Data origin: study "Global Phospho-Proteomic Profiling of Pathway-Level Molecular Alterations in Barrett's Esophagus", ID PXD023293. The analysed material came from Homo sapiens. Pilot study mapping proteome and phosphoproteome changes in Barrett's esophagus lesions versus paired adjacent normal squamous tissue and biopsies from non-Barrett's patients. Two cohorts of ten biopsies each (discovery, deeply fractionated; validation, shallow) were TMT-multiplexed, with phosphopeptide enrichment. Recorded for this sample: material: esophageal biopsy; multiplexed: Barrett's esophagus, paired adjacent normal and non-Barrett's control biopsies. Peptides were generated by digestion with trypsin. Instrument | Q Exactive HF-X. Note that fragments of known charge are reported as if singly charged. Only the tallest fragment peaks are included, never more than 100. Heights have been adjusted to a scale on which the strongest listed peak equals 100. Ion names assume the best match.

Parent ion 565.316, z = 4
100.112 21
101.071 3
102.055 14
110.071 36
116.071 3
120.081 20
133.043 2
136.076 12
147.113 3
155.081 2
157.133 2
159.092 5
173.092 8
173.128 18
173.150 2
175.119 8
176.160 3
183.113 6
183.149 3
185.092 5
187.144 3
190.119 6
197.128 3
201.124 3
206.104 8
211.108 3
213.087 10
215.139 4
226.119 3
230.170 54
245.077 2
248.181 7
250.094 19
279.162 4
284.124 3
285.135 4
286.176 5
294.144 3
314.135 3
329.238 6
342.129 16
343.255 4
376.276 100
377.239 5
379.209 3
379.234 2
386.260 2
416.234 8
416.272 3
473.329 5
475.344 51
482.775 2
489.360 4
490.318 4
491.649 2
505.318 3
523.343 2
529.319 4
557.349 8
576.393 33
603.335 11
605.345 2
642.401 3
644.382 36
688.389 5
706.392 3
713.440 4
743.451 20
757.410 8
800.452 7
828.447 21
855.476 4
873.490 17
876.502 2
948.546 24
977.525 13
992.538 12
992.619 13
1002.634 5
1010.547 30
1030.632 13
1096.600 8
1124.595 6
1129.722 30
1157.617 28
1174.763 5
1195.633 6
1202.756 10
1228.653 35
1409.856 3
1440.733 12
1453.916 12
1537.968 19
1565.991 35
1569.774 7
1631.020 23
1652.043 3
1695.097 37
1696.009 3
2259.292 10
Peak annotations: no assignments
Likeliest peptide: not identified